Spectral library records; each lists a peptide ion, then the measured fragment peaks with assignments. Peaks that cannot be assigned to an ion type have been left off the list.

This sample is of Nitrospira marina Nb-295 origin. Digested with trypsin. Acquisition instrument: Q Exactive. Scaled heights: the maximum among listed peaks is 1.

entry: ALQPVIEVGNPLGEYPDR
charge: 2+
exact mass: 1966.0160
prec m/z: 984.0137
mz | intensity | annotation
:--- | :--- | :---
157.133 | 0.20 | a2
169.133 | 0.19 | internal-PV-CO
175.118 | 0.23 | y1
185.128 | 0.36 | b2
197.128 | 0.60 | internal-PV
310.211 | 0.19 | internal-PVI
313.185 | 0.22 | b3
325.186 | 0.13 | internal-QPV
387.196 | 0.37 | y3
439.255 | 0.45 | internal-PVIE
538.319 | 0.13 | internal-PVIEV
550.262 | 0.58 | y4
946.456 | 0.75 | y8
1117.515 | 1.00 | y10
1216.589 | 0.47 | y11
1345.641 | 0.73 | y12
1458.712 | 0.53 | y13
ID confidence: 0.99

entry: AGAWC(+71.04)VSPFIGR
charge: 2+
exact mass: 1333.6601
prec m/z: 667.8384
mz | intensity | annotation
:--- | :--- | :---
159.091 | 0.82 | immonium W
175.118 | 0.09 | y1
200.102 | 0.10 | b3
232.139 | 0.17 | y2
258.123 | 0.07 | internal-AW
386.181 | 0.10 | b4
589.344 | 0.38 | y5
676.375 | 0.79 | y6
775.443 | 0.74 | y7
949.489 | 1.00 | y8
1135.565 | 0.09 | y9
ID confidence: 0.90